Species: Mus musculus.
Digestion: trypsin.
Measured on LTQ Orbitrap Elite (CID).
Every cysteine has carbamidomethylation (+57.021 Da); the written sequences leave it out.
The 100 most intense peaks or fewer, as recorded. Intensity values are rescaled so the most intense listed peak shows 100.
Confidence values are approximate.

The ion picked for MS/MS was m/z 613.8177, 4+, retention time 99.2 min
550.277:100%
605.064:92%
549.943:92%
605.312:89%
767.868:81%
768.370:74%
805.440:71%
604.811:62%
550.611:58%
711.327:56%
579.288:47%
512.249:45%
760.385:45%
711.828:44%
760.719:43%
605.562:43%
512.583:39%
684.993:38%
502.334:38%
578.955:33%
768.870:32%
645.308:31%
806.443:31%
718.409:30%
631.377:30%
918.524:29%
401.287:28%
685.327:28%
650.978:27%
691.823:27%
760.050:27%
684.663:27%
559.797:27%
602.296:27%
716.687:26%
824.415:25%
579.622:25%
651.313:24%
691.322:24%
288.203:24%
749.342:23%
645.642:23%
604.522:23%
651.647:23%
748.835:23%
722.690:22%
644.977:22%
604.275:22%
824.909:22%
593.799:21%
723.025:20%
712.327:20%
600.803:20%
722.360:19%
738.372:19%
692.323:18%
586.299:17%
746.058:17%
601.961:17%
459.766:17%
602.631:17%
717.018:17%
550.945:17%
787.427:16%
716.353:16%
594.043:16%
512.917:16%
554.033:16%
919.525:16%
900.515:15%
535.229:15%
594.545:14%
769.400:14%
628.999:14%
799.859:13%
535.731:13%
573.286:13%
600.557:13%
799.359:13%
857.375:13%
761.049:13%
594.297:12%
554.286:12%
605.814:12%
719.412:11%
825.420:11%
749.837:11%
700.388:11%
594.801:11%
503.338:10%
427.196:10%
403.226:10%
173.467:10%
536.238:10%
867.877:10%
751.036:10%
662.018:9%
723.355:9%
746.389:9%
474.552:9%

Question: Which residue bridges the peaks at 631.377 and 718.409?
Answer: That is a gap of 87.032, so it matches serine (S) (residue mass 87.032).

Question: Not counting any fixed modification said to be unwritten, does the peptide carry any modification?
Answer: No, none to report.

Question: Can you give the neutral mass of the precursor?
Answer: That works out to 2451.242 Da: (m/z − 1.00728) × 4.

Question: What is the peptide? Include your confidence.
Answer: APEKPMHDVSSGNALLSSETILR (prob. 99%)

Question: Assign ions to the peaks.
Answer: [(550.277, "b(16)^3 M+1"), (549.943, "b(16)^3"), (767.868, "b(15)^2"), (768.370, "b(15)^2 M+1"), (805.440, "y(7)"), (550.611, "b(16)^3 M+2"), (711.327, "b(14)^2"), (579.288, "b(17)^3 M+1"), (512.249, "b(15)^3"), (760.385, "b(22)^3 M+1"), (711.828, "b(14)^2 M+1"), (760.719, "b(22)^3 M+2"), (512.583, "b(15)^3 M+1"), (684.993, "b(20)^3 M+1"), (502.334, "y(4)"), (578.955, "b(17)^3"), (768.870, "b(15)^2 M+2"), (806.443, "y(7) M+1"), (718.409, "y(6)"), (631.377, "y(5)"), (918.524, "y(8)"), (401.287, "y(3)"), (685.327, "b(20)^3 M+2"), (650.978, "b(19)^3"), (760.050, "b(22)^3"), (684.663, "b(20)^3"), (824.415, "b(16)^2"), (579.622, "b(17)^3 M+2"), (651.313, "b(19)^3 M+1"), (288.203, "y(2)"), (651.647, "b(19)^3 M+2"), (722.690, "b(21)^3 M+1"), (824.909, "b(16)^2 M+1"), (723.025, "b(21)^3 M+2"), (712.327, "b(14)^2 M+2"), (722.360, "b(21)^3"), (459.766, "y(8)^2"), (550.945, "b(16)^3 M+3"), (787.427, "y(7)-H2O"), (512.917, "b(15)^3 M+2"), (919.525, "y(8) M+1"), (900.515, "y(8)-H2O"), (761.049, "b(22)^3 M+3"), (719.412, "y(6) M+1"), (503.338, "y(4) M+1"), (403.226, "y(7)^2"), (723.355, "b(21)^3 M+3"), (474.552, "b(14)^3")]

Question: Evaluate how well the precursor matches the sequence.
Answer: Against the calculated m/z of 613.8180, the error is -0.4 ppm.

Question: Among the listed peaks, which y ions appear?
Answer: y2, y3, y4, y5, y6, y7 and y8.

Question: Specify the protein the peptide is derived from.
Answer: SH3 domain-containing kinase-binding protein 1 (Sh3kbp1, Q8R550), residues 69 to 91.

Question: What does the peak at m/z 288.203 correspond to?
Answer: Ion y(2) is the peak at m/z 288.203: the last 2 residues (LR), charge 1+.